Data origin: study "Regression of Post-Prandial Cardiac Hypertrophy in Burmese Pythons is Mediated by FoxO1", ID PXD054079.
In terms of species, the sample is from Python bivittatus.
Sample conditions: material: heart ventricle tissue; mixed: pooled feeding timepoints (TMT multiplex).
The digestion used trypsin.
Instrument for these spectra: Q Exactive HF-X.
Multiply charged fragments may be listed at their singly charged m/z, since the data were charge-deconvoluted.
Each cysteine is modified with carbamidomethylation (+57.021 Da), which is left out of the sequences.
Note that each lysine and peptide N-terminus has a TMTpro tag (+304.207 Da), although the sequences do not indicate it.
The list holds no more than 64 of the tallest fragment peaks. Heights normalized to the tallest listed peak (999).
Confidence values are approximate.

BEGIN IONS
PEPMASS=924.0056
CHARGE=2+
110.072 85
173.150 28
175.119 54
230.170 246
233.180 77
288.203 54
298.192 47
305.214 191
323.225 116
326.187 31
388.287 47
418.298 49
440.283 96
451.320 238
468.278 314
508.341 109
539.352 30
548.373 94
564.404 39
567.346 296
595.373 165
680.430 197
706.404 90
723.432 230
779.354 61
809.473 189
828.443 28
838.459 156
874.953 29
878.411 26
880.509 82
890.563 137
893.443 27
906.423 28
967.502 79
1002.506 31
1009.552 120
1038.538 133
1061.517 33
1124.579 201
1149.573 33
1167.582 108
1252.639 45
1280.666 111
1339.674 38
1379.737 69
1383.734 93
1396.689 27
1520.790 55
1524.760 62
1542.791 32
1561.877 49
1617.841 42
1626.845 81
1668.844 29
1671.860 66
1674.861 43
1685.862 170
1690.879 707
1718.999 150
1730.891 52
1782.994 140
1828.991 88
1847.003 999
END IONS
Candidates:
#1 YVIEAEN(deam)QSGK (prob. 99%)
Modifications: deamidation on N7
Calculated monoisotopic mass: 1845.9969 Da
Error: -0.2 ppm
From protein: Titin (TTN, A0A9F5I8Y1)
Location: 28809-28819
Order not fixed by the main ion series: none
Annotated peaks: 451.32: y1, 508.34: y2, 595.37: y3, 723.43: y4, 838.46: y5, 967.50: y6, 1038.54: y7, 1167.58: y8, 1280.67: y9, 1379.74: y10, 468.28: b1, 567.35: b2, 680.43: b3, 809.47: b4, 880.51: b5, 1009.55: b6, 1124.58: b7, 1252.64: b8, 1339.67: b9, 1396.69: b10, 706.40: y4-NH3, 1149.57: y8-H2O, 440.28: a1, 539.35: a2, 1847.00: prec, 305.21: intact tag